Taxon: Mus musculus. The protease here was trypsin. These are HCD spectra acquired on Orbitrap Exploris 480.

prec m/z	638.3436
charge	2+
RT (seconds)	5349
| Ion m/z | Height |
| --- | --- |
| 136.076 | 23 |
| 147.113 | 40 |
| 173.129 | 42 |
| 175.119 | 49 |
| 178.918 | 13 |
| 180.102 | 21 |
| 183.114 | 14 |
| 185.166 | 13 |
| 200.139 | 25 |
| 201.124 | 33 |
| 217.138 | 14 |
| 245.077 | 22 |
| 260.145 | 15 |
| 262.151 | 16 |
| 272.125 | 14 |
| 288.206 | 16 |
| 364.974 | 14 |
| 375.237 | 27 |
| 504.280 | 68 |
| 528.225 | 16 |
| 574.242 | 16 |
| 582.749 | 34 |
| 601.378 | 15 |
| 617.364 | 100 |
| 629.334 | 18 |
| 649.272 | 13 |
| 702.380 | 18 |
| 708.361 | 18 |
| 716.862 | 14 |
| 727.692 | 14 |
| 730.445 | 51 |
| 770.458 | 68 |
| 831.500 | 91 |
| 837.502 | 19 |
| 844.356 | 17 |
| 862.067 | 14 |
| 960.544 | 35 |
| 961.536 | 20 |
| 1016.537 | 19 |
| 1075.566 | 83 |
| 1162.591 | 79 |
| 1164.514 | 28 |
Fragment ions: 173.129 -> a2, 175.119 -> y1, 183.114 -> b2-H2O, 201.124 -> b2, 245.077 -> internal-DE, 262.151 -> y2, 375.237 -> y3, 504.280 -> y4, 528.225 -> b5-H2O, 617.364 -> y5, 629.334 -> parent-H2O 2+, 730.445 -> y6, 831.500 -> y7, 960.544 -> y8, 1075.566 -> y9, 1162.591 -> y10
Likeliest peptide: LSDETLLEISR
Certainty: near certain
Modified residues: none
Theoretical neutral mass: 1274.6718 Da
Mass error: +0.7 ppm
Share of listed intensity explained: 58%
Cleavages seen: 10 of 10
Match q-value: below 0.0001
Protein's organism: Mus musculus